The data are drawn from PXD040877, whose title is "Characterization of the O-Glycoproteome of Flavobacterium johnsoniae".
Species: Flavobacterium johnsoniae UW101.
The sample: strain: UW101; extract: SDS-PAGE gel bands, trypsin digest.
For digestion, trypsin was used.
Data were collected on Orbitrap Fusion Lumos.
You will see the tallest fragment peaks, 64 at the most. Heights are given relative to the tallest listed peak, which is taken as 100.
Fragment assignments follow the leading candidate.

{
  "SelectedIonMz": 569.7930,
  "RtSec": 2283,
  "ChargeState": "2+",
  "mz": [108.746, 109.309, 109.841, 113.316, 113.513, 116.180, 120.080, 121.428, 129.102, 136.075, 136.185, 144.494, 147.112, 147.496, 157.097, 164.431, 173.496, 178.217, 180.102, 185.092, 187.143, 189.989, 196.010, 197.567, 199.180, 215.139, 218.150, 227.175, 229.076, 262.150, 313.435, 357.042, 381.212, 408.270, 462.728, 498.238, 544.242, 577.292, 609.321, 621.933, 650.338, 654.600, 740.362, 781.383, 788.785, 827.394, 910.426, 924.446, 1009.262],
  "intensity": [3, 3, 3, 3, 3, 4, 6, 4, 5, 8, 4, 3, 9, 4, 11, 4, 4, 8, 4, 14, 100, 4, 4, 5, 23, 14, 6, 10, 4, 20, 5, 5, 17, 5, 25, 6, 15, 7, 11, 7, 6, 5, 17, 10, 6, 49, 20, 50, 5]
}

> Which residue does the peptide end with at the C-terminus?
K = lysine.

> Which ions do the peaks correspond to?
147.112,y1
218.150,y2
381.212,y3
609.321,y5
740.362,y6
827.394,y7
924.446,y8
462.728,y8++
215.139,b2
129.102,y1-H2O
187.143,a2
157.097,internal PS-CO
185.092,internal PS
544.242,internal PSMLD
136.075,Imm-Y

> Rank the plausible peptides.
TIPSMLDYAK 99%

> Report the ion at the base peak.
m/z 187.143: a2, the first 2 residues (TI), charge 1+, minus CO.

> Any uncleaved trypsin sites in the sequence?
Count: 0.